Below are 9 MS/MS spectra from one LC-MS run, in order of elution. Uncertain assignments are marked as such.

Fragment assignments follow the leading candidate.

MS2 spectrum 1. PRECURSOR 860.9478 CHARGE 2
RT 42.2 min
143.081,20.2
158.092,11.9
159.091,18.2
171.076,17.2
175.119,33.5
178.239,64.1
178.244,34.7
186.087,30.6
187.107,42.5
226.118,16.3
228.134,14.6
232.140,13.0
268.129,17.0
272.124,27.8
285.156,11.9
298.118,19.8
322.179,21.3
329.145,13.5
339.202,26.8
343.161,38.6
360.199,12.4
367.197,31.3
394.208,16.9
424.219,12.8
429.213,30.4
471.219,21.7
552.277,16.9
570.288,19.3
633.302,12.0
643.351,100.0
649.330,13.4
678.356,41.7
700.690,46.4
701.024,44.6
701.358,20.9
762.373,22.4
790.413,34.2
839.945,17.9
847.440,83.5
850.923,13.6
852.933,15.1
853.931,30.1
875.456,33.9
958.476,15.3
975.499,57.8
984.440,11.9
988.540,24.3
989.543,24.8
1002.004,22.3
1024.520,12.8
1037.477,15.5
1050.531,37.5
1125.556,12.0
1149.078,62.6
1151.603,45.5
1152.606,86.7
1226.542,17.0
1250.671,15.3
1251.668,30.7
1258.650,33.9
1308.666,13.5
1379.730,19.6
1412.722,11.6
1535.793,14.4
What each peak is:
y(10) 1151.60
b(3) 343.16
y(8) 875.46
y(1) 175.12
b(2) 272.12
y(9) iso1 989.54
y(9) 988.54
y(7) 762.37
b(4) 471.22
b(1) 143.08
b(5) 570.29
b(5)-18 552.28
y(11) 1250.67
int EAQ 329.15
y(2) 232.14
y(1)-17 158.09
Assignment: [Carbamyl]-VEAQVYILSKEEGGR
Estimated confidence: fairly confident, 85%
Next best: none close
Calculated monoisotopic mass: 1719.8792 Da | Explained intensity: 22% | Precursor neutral mass: 1719.881 Da | Order not fixed by the main ion series: S9-G13

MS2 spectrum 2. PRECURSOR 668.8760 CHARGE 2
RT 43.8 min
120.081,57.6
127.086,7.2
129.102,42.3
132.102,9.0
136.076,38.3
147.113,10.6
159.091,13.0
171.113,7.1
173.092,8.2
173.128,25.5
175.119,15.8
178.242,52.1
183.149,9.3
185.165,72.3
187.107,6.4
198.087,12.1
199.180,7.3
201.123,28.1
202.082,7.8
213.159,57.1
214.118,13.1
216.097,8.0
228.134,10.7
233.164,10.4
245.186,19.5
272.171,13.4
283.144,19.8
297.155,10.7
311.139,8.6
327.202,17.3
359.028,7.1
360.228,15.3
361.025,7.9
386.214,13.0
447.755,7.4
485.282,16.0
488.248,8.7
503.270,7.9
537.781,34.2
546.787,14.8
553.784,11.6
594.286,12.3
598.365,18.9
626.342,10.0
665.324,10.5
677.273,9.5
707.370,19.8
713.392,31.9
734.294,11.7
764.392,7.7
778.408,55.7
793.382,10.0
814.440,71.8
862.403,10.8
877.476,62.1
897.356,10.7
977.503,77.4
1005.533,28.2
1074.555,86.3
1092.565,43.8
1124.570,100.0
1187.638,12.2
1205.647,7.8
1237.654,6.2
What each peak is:
b(10)-18 1074.56
a(2) 185.17
b(8) 877.48
b(2) 213.16
b(7) 778.41
b(10) 1092.57
b(10)-18(2+) 537.78
b(9) 1005.53
b(6) 707.37
y(2) 245.19
b(10)(2+) 546.79
b(5) 594.29
b(11)-18 1187.64
y(1) 132.10
b(9)(2+) 503.27
b(11) 1205.65
Assignment: LVEDHLAVQSLI
Estimated confidence: confident, 99%
Next best: none close
Calculated monoisotopic mass: 1335.7398 Da | Explained intensity: 37% | Precursor neutral mass: 1335.737 Da | Order not fixed by the main ion series: L1-V2, E3-H5

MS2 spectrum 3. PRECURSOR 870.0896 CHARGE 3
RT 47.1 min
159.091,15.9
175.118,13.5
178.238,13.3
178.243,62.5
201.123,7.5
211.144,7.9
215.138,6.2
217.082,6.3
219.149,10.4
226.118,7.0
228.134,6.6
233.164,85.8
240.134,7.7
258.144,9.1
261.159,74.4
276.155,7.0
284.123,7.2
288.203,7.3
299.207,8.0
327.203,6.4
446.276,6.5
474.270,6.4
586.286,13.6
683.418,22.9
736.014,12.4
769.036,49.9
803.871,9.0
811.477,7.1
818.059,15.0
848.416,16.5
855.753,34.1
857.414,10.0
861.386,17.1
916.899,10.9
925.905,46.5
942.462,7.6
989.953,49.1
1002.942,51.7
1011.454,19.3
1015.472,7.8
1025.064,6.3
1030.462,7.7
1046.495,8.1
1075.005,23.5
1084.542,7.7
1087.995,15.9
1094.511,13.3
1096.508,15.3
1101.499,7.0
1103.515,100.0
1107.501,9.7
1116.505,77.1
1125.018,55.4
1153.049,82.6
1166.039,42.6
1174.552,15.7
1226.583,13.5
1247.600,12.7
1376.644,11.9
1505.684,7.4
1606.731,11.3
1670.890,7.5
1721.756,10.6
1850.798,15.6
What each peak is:
a(2) 233.16
y(18)-17(2+) 1116.51
b(2) 261.16
y(18)(2+) 1125.02
y(15)-17(2+) 1002.94
y(14)(2+) 925.91
y(19)-17(2+) 1166.04
y(15)(2+) 1011.45
y(13)(2+) 861.39
y(17)-17(2+) 1088.00
y(19)(2+) 1174.55
y(14) 1850.80
y(17)(2+) 1096.51
y(4) 586.29
y(9) 1247.60
y(10) 1376.64
y(12) 1606.73
y(14)-18(2+) 916.90
y(13) 1721.76
y(6) 857.41
y(2)-18 258.14
y(12)(2+) 803.87
y(8) 1084.54
y(11) 1505.68
y(2) 276.16
int NL 228.13
a(5) 446.28
b(5) 474.27
int VGGI 327.20
int DT 217.08
Assignment: IFVGGIK[Carbamyl]EDTEEYNLRDYFEK
Estimated confidence: leaning, 80%
Next best: [Carbamyl]-IFVGGIKEDTEEYNLRDYFEK (doubtful, 5%)
Localization is not certain.
Precursor neutral mass: 2607.247 Da

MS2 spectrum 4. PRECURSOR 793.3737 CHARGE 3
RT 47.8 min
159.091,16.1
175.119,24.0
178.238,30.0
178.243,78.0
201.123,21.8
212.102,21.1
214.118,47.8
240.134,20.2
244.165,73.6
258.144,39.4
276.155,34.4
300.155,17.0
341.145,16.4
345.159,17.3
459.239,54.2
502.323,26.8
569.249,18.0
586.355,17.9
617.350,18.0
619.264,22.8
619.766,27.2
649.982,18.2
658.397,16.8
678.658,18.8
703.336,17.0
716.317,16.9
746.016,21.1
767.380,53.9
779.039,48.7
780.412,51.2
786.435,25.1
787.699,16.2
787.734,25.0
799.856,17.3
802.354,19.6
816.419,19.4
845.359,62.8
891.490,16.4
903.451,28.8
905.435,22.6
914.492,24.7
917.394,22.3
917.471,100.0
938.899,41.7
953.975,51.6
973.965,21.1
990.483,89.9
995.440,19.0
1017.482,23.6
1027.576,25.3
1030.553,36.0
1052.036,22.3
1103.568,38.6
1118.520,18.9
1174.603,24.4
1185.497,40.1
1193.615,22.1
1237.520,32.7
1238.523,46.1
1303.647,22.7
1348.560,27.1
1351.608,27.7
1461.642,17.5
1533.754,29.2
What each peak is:
y(7) 917.47
b(7) 845.36
y(7)(2+) 459.24
y(12)(2+) 767.38
y(6) 780.41
b(2) 214.12
b(15)(2+) 938.90
b(10) 1185.50
y(2)-18 258.14
y(8) 1030.55
y(2) 276.16
y(12) 1533.75
b(11) 1348.56
y(4) 502.32
y(16)(2+) 1017.48
y(14)(2+) 905.44
y(9) 1193.62
y(18)(3+) 746.02
y(15)(2+) 973.97
int PN 212.10
b(16)(2+) 995.44
y(18)(2+) 1118.52
y(16)(3+) 678.66
b(5) 569.25
y(5) 617.35
b(12) 1461.64
b(3) 345.16
b(13)(2+) 799.86
b(6) 716.32
int EPN 341.15
precursor-17(3+) 787.70
Assignment: [Carbamyl]-VAMSHFEPNEYIHYDLLEK
Estimated confidence: leaning, 70%
Next best: none close
Precursor neutral mass: 2377.099 Da

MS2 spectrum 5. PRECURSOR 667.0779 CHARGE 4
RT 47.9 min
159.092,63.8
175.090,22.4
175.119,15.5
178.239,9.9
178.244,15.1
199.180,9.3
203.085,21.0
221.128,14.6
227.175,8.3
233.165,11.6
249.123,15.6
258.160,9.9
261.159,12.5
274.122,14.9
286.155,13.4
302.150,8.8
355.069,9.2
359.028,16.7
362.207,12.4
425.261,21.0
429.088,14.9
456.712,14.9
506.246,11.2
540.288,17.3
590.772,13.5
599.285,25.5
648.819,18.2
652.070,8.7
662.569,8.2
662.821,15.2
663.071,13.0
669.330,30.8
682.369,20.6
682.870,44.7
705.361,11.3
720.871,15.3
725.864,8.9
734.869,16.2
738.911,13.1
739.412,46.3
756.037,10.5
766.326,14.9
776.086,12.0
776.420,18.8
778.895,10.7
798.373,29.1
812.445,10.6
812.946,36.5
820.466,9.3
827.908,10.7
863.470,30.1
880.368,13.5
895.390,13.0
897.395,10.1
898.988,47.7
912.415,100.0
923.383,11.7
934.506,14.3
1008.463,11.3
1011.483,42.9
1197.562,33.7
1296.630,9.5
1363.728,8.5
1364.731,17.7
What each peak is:
y(7) 912.42
immonium W 159.09
y(8) 1011.48
y(9) 1197.56
y(5) 669.33
y(6) 798.37
y(9)(2+) 599.29
y(3) 425.26
y(10)(2+) 648.82
y(4) 540.29
b(12)(2+) 734.87
int TF 249.12
y(1) 175.12
precursor-17(4+) 662.82
y(7)(2+) 456.71
b(6) 766.33
int TF-28 221.13
y(9)-17(2+) 590.77
b(7) 880.37
int VW 286.16
precursor-17(4+) iso1 663.07
y(7)-17 895.39
int FL 261.16
int TFL 362.21
int FL-28 233.17
b(8) 1008.46
y(11)(2+) 705.36
y(8)(2+) 506.25
b(13)(2+) 827.91
y(12)(2+) 778.90
y(18)(3+) 756.04
int VW-28 258.16
y(10) 1296.63
b(12)-18(2+) 725.86
precursor-18(4+) 662.57
Assignment: [Carbamyl]-GIWHNDNKTFLVWVNEEDHLR
Estimated confidence: leaning, 75%
Next best: none close
Precursor neutral mass: 2664.282 Da

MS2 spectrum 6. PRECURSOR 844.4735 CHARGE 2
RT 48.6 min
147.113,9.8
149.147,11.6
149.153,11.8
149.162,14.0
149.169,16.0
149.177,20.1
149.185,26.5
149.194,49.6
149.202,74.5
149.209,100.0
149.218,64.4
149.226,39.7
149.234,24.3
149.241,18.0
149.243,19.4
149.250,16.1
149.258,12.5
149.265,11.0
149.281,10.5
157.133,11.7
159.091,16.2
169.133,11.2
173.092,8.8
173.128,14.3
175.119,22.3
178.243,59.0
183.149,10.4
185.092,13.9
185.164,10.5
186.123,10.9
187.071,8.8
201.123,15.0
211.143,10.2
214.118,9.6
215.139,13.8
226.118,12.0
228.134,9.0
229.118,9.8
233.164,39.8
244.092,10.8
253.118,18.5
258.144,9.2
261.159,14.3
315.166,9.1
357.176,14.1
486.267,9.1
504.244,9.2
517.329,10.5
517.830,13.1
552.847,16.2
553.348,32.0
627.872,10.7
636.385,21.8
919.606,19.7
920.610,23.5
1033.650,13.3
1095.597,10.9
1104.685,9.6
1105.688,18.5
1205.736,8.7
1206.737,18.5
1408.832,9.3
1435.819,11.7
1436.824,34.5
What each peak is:
b(8) 919.61
y(2) 253.12
b(10)(2+) 552.85
b(9) 1033.65
b(9)(2+) iso1 517.83
b(13) 1435.82
b(9)(2+) 517.33
b(10) 1104.69
b(11) 1205.74
Assignment: RPLVLQLVNATTEYA
Estimated confidence: tentative, 60%
Next best: none close
Precursor neutral mass: 1686.932 Da

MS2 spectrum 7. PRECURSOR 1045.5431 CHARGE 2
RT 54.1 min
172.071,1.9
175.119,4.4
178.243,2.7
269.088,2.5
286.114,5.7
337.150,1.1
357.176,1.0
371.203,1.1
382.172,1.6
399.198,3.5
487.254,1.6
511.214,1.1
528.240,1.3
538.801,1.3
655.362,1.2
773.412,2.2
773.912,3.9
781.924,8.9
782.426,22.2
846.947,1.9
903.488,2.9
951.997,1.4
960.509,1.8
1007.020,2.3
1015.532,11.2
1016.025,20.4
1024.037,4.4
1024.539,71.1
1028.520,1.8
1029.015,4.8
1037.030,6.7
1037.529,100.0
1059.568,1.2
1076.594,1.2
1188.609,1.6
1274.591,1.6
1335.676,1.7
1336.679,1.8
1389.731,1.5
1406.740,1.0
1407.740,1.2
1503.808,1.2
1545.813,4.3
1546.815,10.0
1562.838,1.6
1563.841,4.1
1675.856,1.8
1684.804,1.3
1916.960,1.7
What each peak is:
y(12)(2+) 781.92
precursor-17(2+) 1037.03
b(2) 286.11
y(1) 175.12
y(12)-17 1545.81
y(12)-17(2+) iso1 773.91
b(3) 399.20
b(2)-17 269.09
y(12)-17(2+) 773.41
b(1) 172.07
y(10)-17 iso1 1336.68
y(10)-17 1335.68
b(3)-17 382.17
y(9)-17 1188.61
y(12) 1562.84
y(8)(2+) 538.80
b(4) 528.24
y(8) 1076.59
y(8)-17 1059.57
y(5)-17 655.36
b(4)-17 511.21
a(3) 371.20
Assignment: [Carbamyl]-QNLEPLFEQYINNLRR
Estimated confidence: tentative, 40%
Next best: none close
Precursor neutral mass: 2089.072 Da

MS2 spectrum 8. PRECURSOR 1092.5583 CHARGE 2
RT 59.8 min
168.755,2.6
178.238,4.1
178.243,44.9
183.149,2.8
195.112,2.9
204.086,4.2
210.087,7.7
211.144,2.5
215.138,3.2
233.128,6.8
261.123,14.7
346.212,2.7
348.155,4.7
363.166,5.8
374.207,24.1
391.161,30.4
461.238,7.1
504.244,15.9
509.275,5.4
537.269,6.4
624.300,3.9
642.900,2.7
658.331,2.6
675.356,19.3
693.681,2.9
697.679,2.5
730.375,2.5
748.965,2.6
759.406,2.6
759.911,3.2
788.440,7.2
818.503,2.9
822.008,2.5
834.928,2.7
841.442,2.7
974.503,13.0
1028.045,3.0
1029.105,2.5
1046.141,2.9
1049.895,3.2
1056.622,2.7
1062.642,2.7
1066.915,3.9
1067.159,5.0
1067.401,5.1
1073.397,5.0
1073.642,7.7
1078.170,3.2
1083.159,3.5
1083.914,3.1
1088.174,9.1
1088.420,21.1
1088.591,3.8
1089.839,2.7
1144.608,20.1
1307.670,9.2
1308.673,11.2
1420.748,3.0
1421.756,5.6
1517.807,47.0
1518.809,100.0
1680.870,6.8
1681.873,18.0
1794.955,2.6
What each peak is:
y(14) 1517.81
b(3) 391.16
int PYL 374.21
y(11) 1144.61
y(6) 675.36
b(4) 504.24
y(9) 974.50
y(12) iso1 1308.67
y(12) 1307.67
b(2)-18 210.09
y(7) 788.44
y(15) 1680.87
int PYLY 537.27
a(3) 363.17
y(14)(2+) iso1 759.91
y(13) 1420.75
y(6)-17 658.33
y(14)(2+) 759.41
Assignment: [Carbamyl]-SPYLYPLYGLGELPQGFAR
Estimated confidence: fairly confident, 90%
Next best: none close
Calculated monoisotopic mass: 2183.1051 Da | Explained intensity: 40% | Precursor neutral mass: 2183.102 Da | Order not fixed by the main ion series: S1-Y3, G9-L10, G11-E12, P14-R19

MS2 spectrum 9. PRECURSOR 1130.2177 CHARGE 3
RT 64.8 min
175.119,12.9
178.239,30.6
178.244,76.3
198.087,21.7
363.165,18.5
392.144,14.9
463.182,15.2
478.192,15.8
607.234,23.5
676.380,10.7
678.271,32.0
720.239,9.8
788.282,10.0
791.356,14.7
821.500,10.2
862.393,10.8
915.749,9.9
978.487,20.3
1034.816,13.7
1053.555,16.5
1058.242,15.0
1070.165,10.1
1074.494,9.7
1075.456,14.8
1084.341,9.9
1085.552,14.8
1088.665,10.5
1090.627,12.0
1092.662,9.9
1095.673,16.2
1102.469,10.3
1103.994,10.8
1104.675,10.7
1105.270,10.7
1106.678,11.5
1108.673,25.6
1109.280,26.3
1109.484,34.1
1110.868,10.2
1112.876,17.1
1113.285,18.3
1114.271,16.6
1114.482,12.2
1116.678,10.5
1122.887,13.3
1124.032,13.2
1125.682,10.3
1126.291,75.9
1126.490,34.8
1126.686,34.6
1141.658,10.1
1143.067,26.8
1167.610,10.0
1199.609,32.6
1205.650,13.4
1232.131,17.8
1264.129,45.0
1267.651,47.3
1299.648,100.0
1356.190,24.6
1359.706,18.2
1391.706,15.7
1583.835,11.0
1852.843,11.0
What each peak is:
y(22)(2+) 1299.65
y(22)-64(2+) 1267.65
y(21)(2+) 1264.13
y(20)(2+) 1199.61
b(6) 678.27
y(19)(2+) 1143.07
y(23)(2+) 1356.19
b(5) 607.23
b(2)-18 198.09
y(16)(2+) 978.49
b(3) 363.17
y(24)-64(2+) 1359.71
y(21)-64(2+) 1232.13
y(18)-64(2+) 1053.56
b(4) 478.19
y(24)(2+) 1391.71
int AFDE 463.18
int FDE 392.14
y(18)(2+) 1085.55
b(7) 791.36
y(10) 1205.65
y(1) 175.12
y(9) 1090.63
y(13) 1583.84
b(8) 862.39
y(5) 676.38
y(10)-64 1141.66
y(20)-64(2+) 1167.61
Assignment: [Carbamyl]-TAFDEAIAELDTLNEESYKDSTLIM[Oxidation]QLLR
Estimated confidence: fairly confident, 90%
Next best: none close
Calculated monoisotopic mass: 3387.6392 Da | Explained intensity: 48% | Precursor neutral mass: 3387.631 Da | Order not fixed by the main ion series: T1-F3, T12-L13, N14-E16, S17-K19, S21-I24, M25-L28

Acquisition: The sample was prepared from Homo sapiens. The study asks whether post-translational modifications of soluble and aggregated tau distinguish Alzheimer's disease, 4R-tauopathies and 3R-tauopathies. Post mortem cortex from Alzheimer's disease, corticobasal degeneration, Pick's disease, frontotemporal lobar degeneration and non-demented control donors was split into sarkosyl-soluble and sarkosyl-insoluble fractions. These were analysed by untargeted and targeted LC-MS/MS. Sample details: material: post mortem brain cortex. Proteins were subjected to digestion with trypsin. Fragmentation: HCD; instrument: Orbitrap Fusion Lumos.